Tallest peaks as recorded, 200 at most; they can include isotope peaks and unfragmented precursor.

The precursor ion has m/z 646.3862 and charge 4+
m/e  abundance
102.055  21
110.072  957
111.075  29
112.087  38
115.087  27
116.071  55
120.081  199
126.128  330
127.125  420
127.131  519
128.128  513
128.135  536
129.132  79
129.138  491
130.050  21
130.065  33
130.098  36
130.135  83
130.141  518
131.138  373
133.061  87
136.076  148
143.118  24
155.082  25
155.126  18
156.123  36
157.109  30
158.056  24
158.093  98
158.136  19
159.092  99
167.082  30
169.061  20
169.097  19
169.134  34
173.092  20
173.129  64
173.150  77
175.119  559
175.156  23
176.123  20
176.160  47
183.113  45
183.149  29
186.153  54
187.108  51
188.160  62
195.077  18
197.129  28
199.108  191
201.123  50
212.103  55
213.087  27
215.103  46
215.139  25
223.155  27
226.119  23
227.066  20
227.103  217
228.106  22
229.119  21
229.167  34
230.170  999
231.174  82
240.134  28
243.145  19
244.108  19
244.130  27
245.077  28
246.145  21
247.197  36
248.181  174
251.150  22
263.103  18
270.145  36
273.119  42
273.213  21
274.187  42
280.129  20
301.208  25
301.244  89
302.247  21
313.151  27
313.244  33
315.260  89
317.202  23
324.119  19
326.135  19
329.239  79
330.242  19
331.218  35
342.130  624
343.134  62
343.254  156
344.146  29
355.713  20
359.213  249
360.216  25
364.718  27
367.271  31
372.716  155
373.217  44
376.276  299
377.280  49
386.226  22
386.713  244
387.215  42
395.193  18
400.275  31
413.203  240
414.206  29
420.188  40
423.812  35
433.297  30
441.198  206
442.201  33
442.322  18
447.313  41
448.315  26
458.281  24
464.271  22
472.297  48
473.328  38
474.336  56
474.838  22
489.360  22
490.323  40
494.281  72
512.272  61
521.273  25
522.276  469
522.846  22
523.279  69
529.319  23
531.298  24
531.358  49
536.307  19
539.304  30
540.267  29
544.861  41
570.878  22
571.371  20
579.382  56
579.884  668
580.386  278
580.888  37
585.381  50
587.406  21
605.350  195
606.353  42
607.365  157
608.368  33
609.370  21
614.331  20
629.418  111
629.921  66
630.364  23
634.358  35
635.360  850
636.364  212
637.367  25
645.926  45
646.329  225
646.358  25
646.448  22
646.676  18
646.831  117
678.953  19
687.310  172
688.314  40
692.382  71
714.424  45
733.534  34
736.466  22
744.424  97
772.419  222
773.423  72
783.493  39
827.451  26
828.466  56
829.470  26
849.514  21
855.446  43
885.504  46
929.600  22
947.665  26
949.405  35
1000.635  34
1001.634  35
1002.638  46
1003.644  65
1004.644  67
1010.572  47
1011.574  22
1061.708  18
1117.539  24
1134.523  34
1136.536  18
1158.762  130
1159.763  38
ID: [TMT6plex]-EYLHIPEDVVPNTLK[TMT6plex]K[TMT6plex]
ID confidence: 0.99
Monoisotopic mass: 2581.5088 Da | Precursor mass error: +2.7 ppm | Explained intensity: 68% | Bonds covered: 14 of 15 | Precursor neutral mass: 2581.516 Da | Order not fixed by the main ion series: P6-E7
Ions assigned: 102.055 immonium E; 110.072 immonium H; 111.075 immonium H+i; 126.128 reporter ion; 127.125 reporter ion; 127.131 reporter ion; 128.128 reporter ion; 128.135 reporter ion; 129.132 reporter ion; 129.138 reporter ion; 130.135 reporter ion; 130.141 reporter ion; 131.138 reporter ion; 136.076 immonium Y; 169.134 int VP-CO; 187.108 int DV-CO; 197.129 int VP; 199.108 int PE-CO; 212.103 int PN; 215.103 int DV; 215.139 int TL; 223.155 int LH-CO; 227.066 int ED-H2O; 227.103 int PE; 228.106 int PE+i; 230.170 whole tag; 231.174 whole tag+i; 245.077 int ED; 251.150 int LH; 313.151 int PNT; 324.119 int PED-H2O; 326.135 int EDV-H2O; 331.218 a1; 342.130 int PED; 343.134 int PED+i; 344.146 int EDV; 359.213 b1; 360.216 b1+i; 367.271 y2^2; 376.276 y1; 377.280 y1+i; 386.713 b4^2; 387.215 b4^2+i; 423.812 y3^2; 441.198 int PEDV; 442.201 int PEDV+i; 474.336 y4^2; 474.838 y4^2+i; 494.281 a2; 522.276 b2; 522.846 y5-NH3^2; 523.279 b2+i; 531.358 y5^2; 540.267 int PEDVV; 570.878 y6-H2O^2; 571.371 y6-NH3^2; 579.884 y6^2; 580.386 y6^2+i; 580.888 y6^2+2i; 607.365 a3; 608.368 a3+i; 609.370 a3+2i; 629.418 y7^2; 629.921 y7^2+i; 635.360 b3; 636.364 b3+i; 637.367 b3+2i; 678.953 y8^2; 733.534 y2; 736.466 y9^2; 744.424 a4; 772.419 b4; 773.423 b4+i; 783.493 int PNTLK[TMT6plex]; 849.514 y11^2; 885.504 b5; 947.665 y4; 1061.708 y5; 1158.762 y6; 1159.763 y6+i

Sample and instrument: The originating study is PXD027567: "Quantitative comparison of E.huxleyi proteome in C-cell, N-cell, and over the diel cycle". Sample source (organism): Emiliania huxleyi. Protease for the digest: trypsin. Tandem mass spectra were obtained on Q Exactive HF by means of HCD fragmentation.